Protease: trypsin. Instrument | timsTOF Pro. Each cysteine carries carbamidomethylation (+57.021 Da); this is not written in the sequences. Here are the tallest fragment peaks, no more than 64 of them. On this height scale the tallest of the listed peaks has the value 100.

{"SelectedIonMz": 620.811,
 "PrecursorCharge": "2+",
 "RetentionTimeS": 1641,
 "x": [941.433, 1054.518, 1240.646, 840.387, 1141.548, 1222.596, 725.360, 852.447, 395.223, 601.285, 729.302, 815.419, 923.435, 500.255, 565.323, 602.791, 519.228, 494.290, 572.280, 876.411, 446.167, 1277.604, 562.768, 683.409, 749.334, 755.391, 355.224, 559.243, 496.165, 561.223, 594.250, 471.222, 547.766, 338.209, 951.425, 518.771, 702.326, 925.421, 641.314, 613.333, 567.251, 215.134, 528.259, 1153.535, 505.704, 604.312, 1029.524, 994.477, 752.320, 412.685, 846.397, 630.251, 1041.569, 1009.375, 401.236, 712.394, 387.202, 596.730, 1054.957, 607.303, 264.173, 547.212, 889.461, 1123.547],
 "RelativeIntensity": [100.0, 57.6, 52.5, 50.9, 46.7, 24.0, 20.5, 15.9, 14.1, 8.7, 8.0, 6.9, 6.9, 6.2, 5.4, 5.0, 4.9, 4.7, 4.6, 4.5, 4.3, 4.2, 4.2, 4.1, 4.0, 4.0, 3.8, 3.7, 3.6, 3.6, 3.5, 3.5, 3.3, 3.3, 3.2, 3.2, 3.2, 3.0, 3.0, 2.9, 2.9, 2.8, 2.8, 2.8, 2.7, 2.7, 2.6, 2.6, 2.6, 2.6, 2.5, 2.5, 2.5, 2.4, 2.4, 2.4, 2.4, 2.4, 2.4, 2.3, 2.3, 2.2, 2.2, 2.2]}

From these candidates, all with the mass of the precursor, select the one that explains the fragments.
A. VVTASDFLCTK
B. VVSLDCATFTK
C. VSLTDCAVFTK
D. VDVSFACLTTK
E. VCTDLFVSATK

Selected: C, VSLTDCAVFTK. Number of matched b and y ions: 3 for A, 3 for B, 10 for C, 1 for D and 1 for E.

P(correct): 0.99
Peak identities: 395.223 y3, 401.236 b4, 446.167 internal DCAV, 471.222 y8^2, 494.290 y4, 562.768 y10-17^2, 725.360 y6, 840.387 y7, 846.397 b8, 941.433 y8, 1054.518 y9, 1123.547 y10-18, 1141.548 y10